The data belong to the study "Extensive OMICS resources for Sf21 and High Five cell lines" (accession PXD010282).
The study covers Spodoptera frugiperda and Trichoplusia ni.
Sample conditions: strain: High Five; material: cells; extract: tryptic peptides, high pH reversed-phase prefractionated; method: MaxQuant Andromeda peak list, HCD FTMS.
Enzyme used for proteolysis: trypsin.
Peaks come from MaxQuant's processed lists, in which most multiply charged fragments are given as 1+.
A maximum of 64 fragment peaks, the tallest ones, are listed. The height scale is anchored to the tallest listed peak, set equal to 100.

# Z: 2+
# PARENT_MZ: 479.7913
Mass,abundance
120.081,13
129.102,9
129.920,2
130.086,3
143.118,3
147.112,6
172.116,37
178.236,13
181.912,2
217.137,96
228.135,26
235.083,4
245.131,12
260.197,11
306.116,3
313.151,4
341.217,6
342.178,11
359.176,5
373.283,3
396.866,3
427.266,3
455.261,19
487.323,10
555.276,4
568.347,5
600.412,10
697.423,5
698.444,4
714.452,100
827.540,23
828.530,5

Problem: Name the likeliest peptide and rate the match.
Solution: MINLNILK - 0.99

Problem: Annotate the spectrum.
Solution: 129.10 [y1-H2O]; 130.09 [y1-NH3]; 147.11 [y1]; 217.14 [a2]; 228.14 [IN internal]; 245.13 [b2]; 260.20 [y2]; 341.22 [INL internal]; 342.18 [NLN internal]; 359.18 [b3]; 373.28 [y3]; 455.26 [INLN internal]; 487.32 [y4]; 600.41 [y5]; 697.42 [y6-NH3]; 714.45 [y6]; 827.54 [y7]

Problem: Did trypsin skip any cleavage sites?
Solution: No, none.

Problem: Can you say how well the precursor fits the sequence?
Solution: Calc. m/z 479.7913, error -0.1 ppm.

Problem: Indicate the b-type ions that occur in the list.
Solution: b2 and b3.

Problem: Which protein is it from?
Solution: 1-acyl-sn-glycerol-3-phosphate acyltransferase gamma-like (LOC113502539, A0A7E5WGW5, Trichoplusia ni), residues 11 to 18.